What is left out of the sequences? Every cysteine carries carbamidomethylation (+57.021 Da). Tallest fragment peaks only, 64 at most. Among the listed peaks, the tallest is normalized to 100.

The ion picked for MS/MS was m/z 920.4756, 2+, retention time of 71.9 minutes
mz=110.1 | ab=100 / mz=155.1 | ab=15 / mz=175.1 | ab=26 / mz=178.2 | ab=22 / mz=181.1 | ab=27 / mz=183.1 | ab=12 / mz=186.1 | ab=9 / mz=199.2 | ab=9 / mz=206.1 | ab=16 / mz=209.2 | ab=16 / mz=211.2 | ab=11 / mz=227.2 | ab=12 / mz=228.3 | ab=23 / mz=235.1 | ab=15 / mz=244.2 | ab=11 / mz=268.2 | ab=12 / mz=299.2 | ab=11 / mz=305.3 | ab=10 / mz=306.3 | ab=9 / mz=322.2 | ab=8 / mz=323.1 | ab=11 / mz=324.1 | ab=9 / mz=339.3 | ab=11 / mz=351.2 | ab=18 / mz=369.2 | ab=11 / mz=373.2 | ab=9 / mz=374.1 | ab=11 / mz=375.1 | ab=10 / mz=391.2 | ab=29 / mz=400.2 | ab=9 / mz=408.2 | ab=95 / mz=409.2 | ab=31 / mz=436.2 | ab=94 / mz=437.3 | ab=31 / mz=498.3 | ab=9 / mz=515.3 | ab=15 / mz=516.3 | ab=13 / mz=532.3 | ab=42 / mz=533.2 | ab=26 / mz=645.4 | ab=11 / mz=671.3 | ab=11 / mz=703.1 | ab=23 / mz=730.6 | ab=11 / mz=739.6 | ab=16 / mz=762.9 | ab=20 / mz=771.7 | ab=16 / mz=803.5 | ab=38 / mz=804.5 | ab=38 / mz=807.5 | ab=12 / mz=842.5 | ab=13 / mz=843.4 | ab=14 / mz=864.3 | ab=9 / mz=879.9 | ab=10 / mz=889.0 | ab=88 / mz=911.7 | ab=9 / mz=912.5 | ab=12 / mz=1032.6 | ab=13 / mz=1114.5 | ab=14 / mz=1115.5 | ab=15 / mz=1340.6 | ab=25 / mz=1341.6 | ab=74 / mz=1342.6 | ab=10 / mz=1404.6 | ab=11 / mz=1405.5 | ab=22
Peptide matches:
1) LNAHPEM[Oxidation]LDASIPLFR (prob. 0.99)
Calculated monoisotopic mass: 1838.9349 Da
Precursor error: +0.9 ppm
Bond coverage: 9 of 15
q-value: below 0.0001
Peak annotations:
110.1: immonium H
175.1: y1
299.2: b3
322.2: y2
408.2: a4
436.2: b4
437.3: b4 isotope
515.3: b5-H2O or y4-NH3
532.3: y4
533.2: b5
645.4: y5
803.5: y7
911.7: parent-H2O 2+
1404.6: y12
1405.5: b13

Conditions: The analysed material came from Salmonella phage SPN3US. The sample: material: cells; medium: M9CA medium with glucose. Digestion was done with trypsin. Data were collected on Orbitrap Fusion Lumos. MS2 resolution: low (0.5 m/z tolerance).